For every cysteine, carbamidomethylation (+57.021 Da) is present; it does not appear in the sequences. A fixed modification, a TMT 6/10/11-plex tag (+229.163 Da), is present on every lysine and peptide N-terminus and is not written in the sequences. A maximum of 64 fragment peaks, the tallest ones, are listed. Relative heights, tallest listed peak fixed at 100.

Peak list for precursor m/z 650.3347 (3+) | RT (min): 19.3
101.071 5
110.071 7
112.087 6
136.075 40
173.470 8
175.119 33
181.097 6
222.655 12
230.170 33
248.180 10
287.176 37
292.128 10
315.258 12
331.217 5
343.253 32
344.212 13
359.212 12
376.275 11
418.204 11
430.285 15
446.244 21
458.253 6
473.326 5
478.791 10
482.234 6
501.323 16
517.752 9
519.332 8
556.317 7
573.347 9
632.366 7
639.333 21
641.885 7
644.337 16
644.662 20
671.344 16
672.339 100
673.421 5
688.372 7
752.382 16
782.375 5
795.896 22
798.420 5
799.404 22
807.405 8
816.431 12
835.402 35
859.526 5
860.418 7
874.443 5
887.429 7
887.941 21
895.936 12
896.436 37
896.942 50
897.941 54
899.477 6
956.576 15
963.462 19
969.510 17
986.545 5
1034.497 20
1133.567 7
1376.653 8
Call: ESPEYQAVQDELRR, firm
Modifications: only the fixed ones
Elemental formula: C80[13C]4H134N23[15N]O29
Calculated mass: 1947.9853 Da
Precursor error: -1.6 ppm
Bonds covered: 12 of 13
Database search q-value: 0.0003
From protein: Putative ATP-binding cassette (ABC) transporter protein (CTHT_0046530, G0S9N5)
Residues: 1185-1198
Protein's organism: Chaetomium thermophilum
Neutral mass: 1947.982 Da
Order not fixed by the main ion series: P3-E4
Fragment ions:
- 175.119: y1
- 331.217: y2
- 222.655: y3++
- 573.347: y4
- 287.176: y4++
- 688.372: y5
- 816.431: y6
- 458.253: y7++
- 986.545: y8
- 639.333: y10++
- 752.382: y12++
- 795.896: y13++
- 359.212: b1
- 446.244: b2
- 672.339: b4
- 835.402: b5
- 963.462: b6
- 1034.497: b7
- 1133.567: b8
- 1376.653: b10
- 887.941: b13++
- 556.317: y4-NH3
- 671.344: y5-NH3
- 798.420: y6-H2O
- 799.404: y6-NH3
- 969.510: y8-NH3
- 807.405: a5
- 644.337: parent-H2O+++
- 644.662: parent-NH3+++
- 292.128: YQ internal
- 101.071: imm(Q)
- 112.087: imm(R-NH3)
- 136.075: imm(Y)
- 230.170: cleaved tag

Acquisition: The biological material was derived from Thermochaetoides thermophila. The sample: strain: CGMCC 3.17990; material: mycelium; medium: CCM medium; time: 3 days growth; temperature: 30, 50 and 55 °C mixed in one TMT set; fraction: 4. Proteolytic enzyme: trypsin. Recorded with HCD fragmentation (instrument: Q Exactive Plus).